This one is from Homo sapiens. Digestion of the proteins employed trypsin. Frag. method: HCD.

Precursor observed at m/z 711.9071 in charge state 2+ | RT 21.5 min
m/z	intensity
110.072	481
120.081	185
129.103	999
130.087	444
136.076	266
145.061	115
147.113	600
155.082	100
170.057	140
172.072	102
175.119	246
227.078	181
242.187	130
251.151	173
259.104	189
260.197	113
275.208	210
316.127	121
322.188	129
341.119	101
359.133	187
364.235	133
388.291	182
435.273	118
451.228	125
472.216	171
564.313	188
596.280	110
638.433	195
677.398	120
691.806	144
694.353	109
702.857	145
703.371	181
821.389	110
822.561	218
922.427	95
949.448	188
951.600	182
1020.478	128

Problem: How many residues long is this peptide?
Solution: 13 amino acid residues.

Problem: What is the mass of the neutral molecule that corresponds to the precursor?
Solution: Take the m/z, subtract 1.00728, multiply what remains by 2, and you get 1421.800 Da.

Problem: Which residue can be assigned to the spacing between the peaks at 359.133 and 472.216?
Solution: The two peaks differ by 113.083; this matches leucine or isoleucine (L/I), residue mass 113.084.

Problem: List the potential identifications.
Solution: [Carbamyl]-GSGNLEAIHIIKK
Assignment confidence: 0.99

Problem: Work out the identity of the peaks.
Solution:
110.072,imm. H
129.103,y(1)-H2O
130.087,y(1)-NH3
145.061,int SG
147.113,y(1)
170.057,b(2)-H2O
172.072,int GN
227.078,b(3)-H2O
242.187,int IK
251.151,int IH
259.104,int SGN
275.208,y(2)
322.188,int AIH
341.119,b(4)-H2O
359.133,b(4)
364.235,int IHI
388.291,y(3)
435.273,int AIHI
451.228,int EAIH
472.216,b(5)
638.433,y(5)
822.561,y(7)
922.427,b(9)
951.600,y(8)

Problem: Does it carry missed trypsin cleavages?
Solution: 1 altogether: after K12.

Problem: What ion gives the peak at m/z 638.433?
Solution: Ion: y(5). m/z: 638.433. Corresponds to the last 5 residues (HIIKK), charge 1+.

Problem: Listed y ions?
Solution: y1, y2, y3, y5, y7 and y8.